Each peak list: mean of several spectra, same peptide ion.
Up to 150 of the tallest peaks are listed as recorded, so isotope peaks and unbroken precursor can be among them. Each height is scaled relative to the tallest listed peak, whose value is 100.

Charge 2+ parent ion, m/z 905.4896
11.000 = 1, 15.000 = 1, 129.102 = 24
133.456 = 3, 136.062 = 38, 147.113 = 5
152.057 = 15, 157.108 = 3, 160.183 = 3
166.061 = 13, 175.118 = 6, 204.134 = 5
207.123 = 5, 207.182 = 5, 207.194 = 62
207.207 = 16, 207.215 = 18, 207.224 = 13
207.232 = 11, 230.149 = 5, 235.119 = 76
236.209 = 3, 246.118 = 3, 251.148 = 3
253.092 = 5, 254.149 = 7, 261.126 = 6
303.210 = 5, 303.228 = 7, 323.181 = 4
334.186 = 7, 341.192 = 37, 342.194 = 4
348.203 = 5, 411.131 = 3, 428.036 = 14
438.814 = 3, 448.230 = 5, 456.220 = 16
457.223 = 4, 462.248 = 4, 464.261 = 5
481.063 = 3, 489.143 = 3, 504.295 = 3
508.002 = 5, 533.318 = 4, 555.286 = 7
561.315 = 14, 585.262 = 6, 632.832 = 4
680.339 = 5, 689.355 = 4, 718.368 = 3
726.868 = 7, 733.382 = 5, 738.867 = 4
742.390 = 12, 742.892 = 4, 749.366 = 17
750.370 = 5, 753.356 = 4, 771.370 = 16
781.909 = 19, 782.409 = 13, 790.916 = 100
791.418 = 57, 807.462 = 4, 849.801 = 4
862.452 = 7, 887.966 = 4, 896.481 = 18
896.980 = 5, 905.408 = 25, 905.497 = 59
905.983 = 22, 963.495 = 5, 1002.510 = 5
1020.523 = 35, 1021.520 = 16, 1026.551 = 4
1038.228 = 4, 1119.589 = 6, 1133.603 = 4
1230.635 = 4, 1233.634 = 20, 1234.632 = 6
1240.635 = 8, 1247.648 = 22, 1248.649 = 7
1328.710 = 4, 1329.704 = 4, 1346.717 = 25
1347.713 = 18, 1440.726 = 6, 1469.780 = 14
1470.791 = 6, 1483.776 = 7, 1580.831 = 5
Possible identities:
1) TKPHVN[Methyl]VGTIGHVDHGK (high)
Formula: C79H128N26O23 | Calculated monoisotopic mass: 1808.9646 Da | Intensity explained: 62% | Backbone bonds with an ion: 14 of 16
What each peak is:
mz,ion
129.102,y(1)-H2O
147.113,y(1)
204.134,y(2)
207.123,int PH-CO
230.149,b(2)
235.119,int PH
253.092,int DH
323.181,y(3)-H2O
334.186,int PHV
341.192,y(3)
342.194,y(3) 13C
456.220,y(4)
457.223,y(4) 13C
462.248,int PHVN[Methyl]
464.261,b(4)
555.286,y(5)
561.315,int PHVN[Methyl]V
733.382,y(14)-H2O²⁺
742.390,y(14)²⁺
742.892,y(14)²⁺ 13C
749.366,y(7)
750.370,y(7) 13C
781.909,y(15)-H2O²⁺
782.409,y(15)-H2O²⁺ 13C
790.916,y(15)²⁺
791.418,y(15)²⁺ 13C
862.452,y(8)
896.481,parent-H2O²⁺
896.980,parent-H2O²⁺ 13C
905.497,parent²⁺
963.495,y(9)
1002.510,y(10)-H2O
1020.523,y(10)
1021.520,y(10) 13C
1119.589,y(11)
1247.648,y(12)
1248.649,y(12) 13C
1328.710,y(13)-H2O
1329.704,y(13)-H2O 13C
1346.717,y(13)
1347.713,y(13) 13C
1469.780,b(14)
1470.791,b(14) 13C
1483.776,y(14)
1580.831,y(15)

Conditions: Sample source (organism): Escherichia coli. Fragmentation used: HCD.